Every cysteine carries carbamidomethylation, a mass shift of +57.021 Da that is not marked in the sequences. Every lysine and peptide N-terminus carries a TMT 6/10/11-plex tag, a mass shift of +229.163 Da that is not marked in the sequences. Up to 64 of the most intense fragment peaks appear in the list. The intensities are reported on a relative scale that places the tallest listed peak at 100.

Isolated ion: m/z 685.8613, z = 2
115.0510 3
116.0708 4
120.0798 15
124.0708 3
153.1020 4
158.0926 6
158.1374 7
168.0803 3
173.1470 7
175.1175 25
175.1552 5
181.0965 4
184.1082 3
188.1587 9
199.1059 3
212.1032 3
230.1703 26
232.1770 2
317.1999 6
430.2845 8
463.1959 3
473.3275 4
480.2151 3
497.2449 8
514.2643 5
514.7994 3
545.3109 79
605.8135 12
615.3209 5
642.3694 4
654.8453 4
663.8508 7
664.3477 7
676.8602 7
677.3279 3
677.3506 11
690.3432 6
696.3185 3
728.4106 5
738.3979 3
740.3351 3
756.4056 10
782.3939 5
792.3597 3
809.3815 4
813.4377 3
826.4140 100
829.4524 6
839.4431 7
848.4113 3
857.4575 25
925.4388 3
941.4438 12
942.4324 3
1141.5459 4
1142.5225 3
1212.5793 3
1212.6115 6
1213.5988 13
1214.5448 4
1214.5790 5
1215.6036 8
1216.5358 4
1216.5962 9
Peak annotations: y1-NH3 (158.0926), y1 (175.1175), internal-TP-H2O (181.0965), internal-PN-CO (184.1082), internal-TP (199.1059), internal-PN (212.1032), whole tag (230.1703), b1 (317.1999), b2 (430.2845), y4-NH3 (497.2449), y4 (514.2643), b3 (545.3109), y5 (615.3209), b4 (642.3694), precursor-H2O 2+ (676.8602), precursor-NH3 2+ (677.3506), a5 (728.4106), b5-H2O (738.3979), b5 (756.4056), y7-NH3 (809.3815), y7 (826.4140), a6 (829.4524), b6-H2O (839.4431), b6 (857.4575), y8 (941.4438)
Hits: {"SLDPNTPNQR": "99%"}
Modifications: only the fixed ones
Molecular formula: C54[13C]4H96N17[15N]O20
Intensity explained: 65%
Observed mass: 1369.708 Da
Residues whose order the peaks leave open: P7-Q9

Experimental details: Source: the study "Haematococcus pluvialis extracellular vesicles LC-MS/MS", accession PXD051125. Experimental condition: organism: Haematococcus pluvialis; material: extracellular vesicles from culture medium; treatment: high light (350 µmol/m2/s) and sodium acetate (45 mM) stress; extract: exosome protein extraction kit, tryptic peptides; method: TMT labelling, HPLC fractionation, LC-MS/MS. Digested with trypsin.